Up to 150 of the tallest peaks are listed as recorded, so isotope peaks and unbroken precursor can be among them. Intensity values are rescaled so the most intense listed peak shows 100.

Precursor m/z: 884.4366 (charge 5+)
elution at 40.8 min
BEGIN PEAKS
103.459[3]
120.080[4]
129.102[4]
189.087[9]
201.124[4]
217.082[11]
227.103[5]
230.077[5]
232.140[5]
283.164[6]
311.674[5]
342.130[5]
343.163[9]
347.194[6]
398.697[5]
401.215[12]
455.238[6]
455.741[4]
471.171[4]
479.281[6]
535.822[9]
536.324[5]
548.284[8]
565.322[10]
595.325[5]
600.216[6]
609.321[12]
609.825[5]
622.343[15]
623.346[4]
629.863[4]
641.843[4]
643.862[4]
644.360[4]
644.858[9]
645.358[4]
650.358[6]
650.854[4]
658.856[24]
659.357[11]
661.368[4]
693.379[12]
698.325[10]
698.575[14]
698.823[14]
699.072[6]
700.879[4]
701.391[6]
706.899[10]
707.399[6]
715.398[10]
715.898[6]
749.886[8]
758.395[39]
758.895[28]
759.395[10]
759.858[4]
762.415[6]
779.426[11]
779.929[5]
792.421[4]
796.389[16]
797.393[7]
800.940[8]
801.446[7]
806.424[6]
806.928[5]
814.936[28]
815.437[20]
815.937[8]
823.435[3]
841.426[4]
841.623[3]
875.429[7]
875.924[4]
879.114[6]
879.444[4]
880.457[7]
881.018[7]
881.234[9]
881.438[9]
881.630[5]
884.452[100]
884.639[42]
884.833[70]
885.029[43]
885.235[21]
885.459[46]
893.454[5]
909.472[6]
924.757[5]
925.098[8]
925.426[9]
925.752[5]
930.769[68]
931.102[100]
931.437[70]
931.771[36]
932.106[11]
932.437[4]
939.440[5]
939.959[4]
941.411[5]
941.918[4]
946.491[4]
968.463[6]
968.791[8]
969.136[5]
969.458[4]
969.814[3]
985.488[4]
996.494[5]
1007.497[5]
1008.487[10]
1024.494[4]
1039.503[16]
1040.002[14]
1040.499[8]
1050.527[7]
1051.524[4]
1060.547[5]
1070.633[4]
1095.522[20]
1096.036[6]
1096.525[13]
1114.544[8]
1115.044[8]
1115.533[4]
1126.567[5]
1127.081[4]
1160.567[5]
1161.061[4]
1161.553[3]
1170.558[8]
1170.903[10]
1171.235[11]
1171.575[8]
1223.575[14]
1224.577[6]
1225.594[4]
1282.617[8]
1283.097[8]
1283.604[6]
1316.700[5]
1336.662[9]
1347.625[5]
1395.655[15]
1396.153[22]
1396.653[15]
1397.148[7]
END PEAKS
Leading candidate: SEPSRFKIDLLNDIPEDEEISLYRNGDFTDLCAGPHVGR
P(correct): 0.99
Lower-ranked matches: none in contention
Precursor mass error: +4.1 ppm
Share of listed intensity explained: 47%
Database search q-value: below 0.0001
Species: Akkermansia muciniphila
Measured neutral mass: 4417.147 Da
Order not fixed by the main ion series: S1-E2, P3-D9, P15-E16, S21-L22, Y23-T29, P35-V37, G38-R39
Peaks accounted for: 120.08 Imm-F | 189.09 a2 | 201.12 internal-IS | 217.08 b2 | 227.10 internal-EP | 230.08 internal-ND | 232.14 y2 | 283.16 y5^2 | 311.67 y6^2 | 342.13 internal-PED | 343.16 internal-LND | 347.19 y7^2 | 398.70 y8^2 | 455.24 y9^2 | 455.74 y9^2 iso1 | 471.17 internal-PEDE | 565.32 y5 | 600.22 internal-PEDEE | 622.34 y6 | 623.35 y6 iso1 | 643.86 b11^2 | 644.36 b11^2 iso1 | 693.38 y7 | 700.88 b12^2 | 749.89 b13-NH3^2 | 758.40 b13^2 | 758.90 b13^2 iso1 | 759.40 b13^2 iso2 | 796.39 y8 | 797.39 y8 iso1 | 806.42 b14-NH3^2 | 806.93 b14-NH3^2 iso1 | 814.94 b14^2 | 815.44 b14^2 iso1 | 815.94 b14^2 iso2 | 881.02 precursor-NH3^5 | 909.47 y9 | 930.77 y25^3 | 931.10 y25^3 iso1 | 931.44 y25^3 iso2 | 931.77 y25^3 iso3 | 939.44 y17^2 | 968.46 y26^3 | 968.79 y26^3 iso1 | 985.49 b17^2 | 1024.49 y10 | 1039.50 y19^2 | 1040.00 y19^2 iso1 | 1040.50 y19^2 iso2 | 1060.55 b9 | 1114.54 b19^2 | 1115.04 b19^2 iso1 | 1160.57 y21^2 | 1161.06 y21^2 iso1 | 1161.55 y21^2 iso2 | 1170.56 b30^3 | 1282.62 y23^2 | 1395.66 y25^2 | 1396.15 y25^2 iso1 | 1396.65 y25^2 iso2 | 1397.15 y25^2 iso3
Likely also present: MSLKRDEFPLVIQSDMTLFPER (3+, m/z 884.79): 401.22 y3 | 548.28 y4 | 661.37 y5 | 762.42 y6 | 893.45 y7 | 1007.50 b8 | 1008.49 y8 | 1095.52 y9 | 1223.58 y10 | 1316.70 b11 | 1336.66 y11

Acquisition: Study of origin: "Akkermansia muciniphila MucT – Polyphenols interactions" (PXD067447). Sample source (organism): Akkermansia muciniphila ATCC BAA-835. Sample conditions: strain: MucT (ATCC BAA-835); material: cells; medium: basal medium; treatment: vehicle control; time: 12 h. The peptides result from digestion with trypsin. Acquired on Orbitrap Exploris 480 with HCD.